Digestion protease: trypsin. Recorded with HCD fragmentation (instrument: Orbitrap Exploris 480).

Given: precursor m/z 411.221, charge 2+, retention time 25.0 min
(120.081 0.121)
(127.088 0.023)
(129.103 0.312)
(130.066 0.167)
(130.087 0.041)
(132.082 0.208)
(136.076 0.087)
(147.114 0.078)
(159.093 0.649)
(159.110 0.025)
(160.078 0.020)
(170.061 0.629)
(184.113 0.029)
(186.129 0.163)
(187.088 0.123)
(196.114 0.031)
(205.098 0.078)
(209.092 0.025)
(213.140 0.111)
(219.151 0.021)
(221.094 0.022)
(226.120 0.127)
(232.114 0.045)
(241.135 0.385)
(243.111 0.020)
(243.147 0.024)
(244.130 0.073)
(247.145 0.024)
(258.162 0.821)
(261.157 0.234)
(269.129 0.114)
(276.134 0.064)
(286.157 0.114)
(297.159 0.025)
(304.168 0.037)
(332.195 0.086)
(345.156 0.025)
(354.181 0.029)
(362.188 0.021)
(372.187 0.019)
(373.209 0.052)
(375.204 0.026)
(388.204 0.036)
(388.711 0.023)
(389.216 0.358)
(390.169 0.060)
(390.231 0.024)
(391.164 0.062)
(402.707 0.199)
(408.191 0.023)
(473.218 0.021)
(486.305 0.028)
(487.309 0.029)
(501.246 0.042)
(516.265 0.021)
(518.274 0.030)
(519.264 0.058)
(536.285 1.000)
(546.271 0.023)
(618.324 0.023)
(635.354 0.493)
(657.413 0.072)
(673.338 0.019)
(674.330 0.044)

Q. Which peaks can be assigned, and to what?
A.
147.114,y1
261.157,y2
332.195,y3
389.216,y4
536.285,y5
635.354,y6
286.157,b2
129.103,y1-H2O
130.087,y1-NH3
243.147,y2-H2O
244.130,y2-NH3
372.187,y4-NH3
519.264,y5-NH3
618.324,y6-NH3
258.162,a2
402.707,precursor-NH3²⁺
205.098,int(FG)
219.151,int(VF-CO)
243.111,int(GAN)
247.145,int(VF)
276.134,int(FGA)
304.168,int(VFG)
375.204,int(VFGA)
120.081,imm F
159.093,imm W

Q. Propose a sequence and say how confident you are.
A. WVFGANK (confidence 99%)

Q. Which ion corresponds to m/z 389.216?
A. m/z 389.216 corresponds to y4, i.e. the last 4 residues (GANK), charge 1+.

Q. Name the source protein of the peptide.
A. Uncharacterized protein (C3Y92_08900, A0A4P6HKZ7, Solidesulfovibrio carbinolicus), residues 132 to 138.

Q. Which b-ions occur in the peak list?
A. b2.